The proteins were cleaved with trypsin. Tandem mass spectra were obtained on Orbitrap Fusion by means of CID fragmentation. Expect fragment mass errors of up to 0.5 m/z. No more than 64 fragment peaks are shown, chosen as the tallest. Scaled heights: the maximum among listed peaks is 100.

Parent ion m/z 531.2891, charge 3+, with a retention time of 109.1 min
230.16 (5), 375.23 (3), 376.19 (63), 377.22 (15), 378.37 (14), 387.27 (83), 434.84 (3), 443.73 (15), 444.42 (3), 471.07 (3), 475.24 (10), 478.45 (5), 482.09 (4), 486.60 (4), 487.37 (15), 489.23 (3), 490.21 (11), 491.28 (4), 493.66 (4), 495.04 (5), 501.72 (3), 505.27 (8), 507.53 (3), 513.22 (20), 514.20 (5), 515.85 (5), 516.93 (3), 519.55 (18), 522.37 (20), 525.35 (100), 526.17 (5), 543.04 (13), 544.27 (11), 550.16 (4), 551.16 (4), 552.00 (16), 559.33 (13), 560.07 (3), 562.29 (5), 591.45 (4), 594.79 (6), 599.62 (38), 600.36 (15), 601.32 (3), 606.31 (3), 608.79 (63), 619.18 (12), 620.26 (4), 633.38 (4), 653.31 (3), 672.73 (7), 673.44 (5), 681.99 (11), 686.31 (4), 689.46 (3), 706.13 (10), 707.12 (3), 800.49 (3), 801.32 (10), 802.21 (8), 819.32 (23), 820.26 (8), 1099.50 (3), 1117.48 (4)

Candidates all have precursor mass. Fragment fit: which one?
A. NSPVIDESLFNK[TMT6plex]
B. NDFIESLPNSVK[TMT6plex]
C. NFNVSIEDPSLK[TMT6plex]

B.

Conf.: 99%
Matched peaks: 376.19 y1; 475.24 y2; 562.29 y3; 387.27 y5(2+); 443.73 y6(2+); 487.37 y7(2+); 552.00 y8(2+); 681.99 y10(2+); 490.21 b4; 619.18 b5; 706.13 b6; 819.32 b7; 515.85 b9(2+); 1117.48 b10; 559.33 b10(2+); 801.32 b7-18; 550.16 b10-18(2+); 599.62 b11-18(2+) or y9-18(2+); 608.79 b11(2+) or y9(2+); 525.35 precursor-18(3+); 377.22 y1 iso1; 491.28 b4 iso1; 620.26 b5 iso1; 707.12 b6 iso1; 820.26 b7 iso1